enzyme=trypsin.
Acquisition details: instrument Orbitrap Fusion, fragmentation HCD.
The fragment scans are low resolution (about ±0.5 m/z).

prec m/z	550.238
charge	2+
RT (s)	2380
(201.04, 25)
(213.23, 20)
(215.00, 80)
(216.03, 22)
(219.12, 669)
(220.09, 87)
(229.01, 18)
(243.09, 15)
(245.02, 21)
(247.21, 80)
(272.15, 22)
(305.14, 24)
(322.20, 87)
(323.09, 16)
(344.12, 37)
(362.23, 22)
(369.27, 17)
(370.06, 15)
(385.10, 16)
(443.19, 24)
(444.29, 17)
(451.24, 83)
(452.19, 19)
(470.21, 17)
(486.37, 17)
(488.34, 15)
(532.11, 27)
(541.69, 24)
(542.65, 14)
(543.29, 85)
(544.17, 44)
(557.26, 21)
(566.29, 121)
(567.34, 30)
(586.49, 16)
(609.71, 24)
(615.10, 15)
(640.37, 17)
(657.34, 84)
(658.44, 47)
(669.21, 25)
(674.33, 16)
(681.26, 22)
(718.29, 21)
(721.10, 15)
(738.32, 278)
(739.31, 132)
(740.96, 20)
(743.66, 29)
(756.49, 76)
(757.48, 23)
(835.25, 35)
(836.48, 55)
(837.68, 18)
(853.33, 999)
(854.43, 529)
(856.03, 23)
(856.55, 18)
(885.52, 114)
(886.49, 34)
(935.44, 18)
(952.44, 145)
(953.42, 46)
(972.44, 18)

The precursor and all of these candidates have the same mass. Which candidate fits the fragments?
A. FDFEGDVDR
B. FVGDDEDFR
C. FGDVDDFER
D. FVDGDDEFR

Answer: D
Match counts for b and y ions: 2 for A, 6 for B, 4 for C and 10 for D.

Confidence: 99%
Peak annotations: 322.20 = y_2+ +FR, 451.24 = y_3+ +E, 566.29 = y_4+ +D, 681.26 = y_5+ +D, 738.32 = y_6+ +G, 853.33 = y_7+ +D, 952.44 = y_8+ +V, 247.21 = b_2+ +FV, 362.23 = b_3+ +D, 305.14 = y_2-NH3+, 835.25 = y_7-H2O+, 344.12 = b_3-H2O+, 219.12 = a_2+, 452.19 = y_3+ iso1, 567.34 = y_4+ iso1, 739.31 = y_6+ iso1, 854.43 = y_7+ iso1, 953.42 = y_8+ iso1